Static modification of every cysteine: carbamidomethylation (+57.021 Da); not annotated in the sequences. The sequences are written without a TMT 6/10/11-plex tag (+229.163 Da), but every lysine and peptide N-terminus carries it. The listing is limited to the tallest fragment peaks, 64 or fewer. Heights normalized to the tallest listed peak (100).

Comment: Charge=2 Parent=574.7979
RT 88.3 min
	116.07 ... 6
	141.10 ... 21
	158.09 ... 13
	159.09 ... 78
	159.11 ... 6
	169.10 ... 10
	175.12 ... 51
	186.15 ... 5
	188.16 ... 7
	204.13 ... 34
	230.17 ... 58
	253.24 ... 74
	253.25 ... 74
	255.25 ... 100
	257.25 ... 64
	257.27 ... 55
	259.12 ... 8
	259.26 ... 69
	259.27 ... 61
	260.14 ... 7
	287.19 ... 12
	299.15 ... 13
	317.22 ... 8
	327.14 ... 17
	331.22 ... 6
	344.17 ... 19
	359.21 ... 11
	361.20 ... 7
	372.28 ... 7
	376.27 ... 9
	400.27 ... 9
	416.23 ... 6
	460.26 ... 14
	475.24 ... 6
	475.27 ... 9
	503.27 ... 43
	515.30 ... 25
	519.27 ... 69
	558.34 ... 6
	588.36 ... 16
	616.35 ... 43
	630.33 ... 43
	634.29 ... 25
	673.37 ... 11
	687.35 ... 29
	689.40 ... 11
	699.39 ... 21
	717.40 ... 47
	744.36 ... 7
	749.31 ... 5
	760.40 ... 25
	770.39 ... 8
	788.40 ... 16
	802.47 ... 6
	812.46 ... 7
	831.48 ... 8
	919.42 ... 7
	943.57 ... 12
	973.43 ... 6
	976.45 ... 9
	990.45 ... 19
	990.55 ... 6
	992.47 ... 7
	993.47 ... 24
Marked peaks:
- y1+, 175.12
- y2+, 361.20
- y4+, 519.27
- y4++, 260.14
- y5+, 634.29
- y6+, 749.31
- b1+, 287.19
- b2+, 400.27
- b3+, 515.30
- b4+, 630.33
- b5+, 687.35
- b6+, 788.40
- y1-NH3+, 158.09
- y2-NH3+, 344.17
- b6-H2O+, 770.39
- a2+, 372.28
- a6+, 760.40
- W immonium, 159.09
- tag ion, 230.17
Putative IDs:
#1 GLDDGTWR: very strong, 99%
Elemental formula: C47[13C]4H78N13[15N]O16
Calculated mass: 1147.5825 Da
Share of listed intensity explained: 33%
Protein: Uncharacterized protein (MGAL_10B092203B, A0A8B6FEC8)
Location: 1679-1686
Species: Mytilus galloprovincialis

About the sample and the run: This sample is of Mytilus galloprovincialis origin. Conditions of this sample: material: oocytes; multiplexed conditions: seawater control, DMSO 1.5 M, ethylene glycol 1.5 M, each cryoprotectant with flash freezing or monitored slow freezing; fraction: 3. Proteolytic enzyme: trypsin. MS used: LTQ Orbitrap Elite.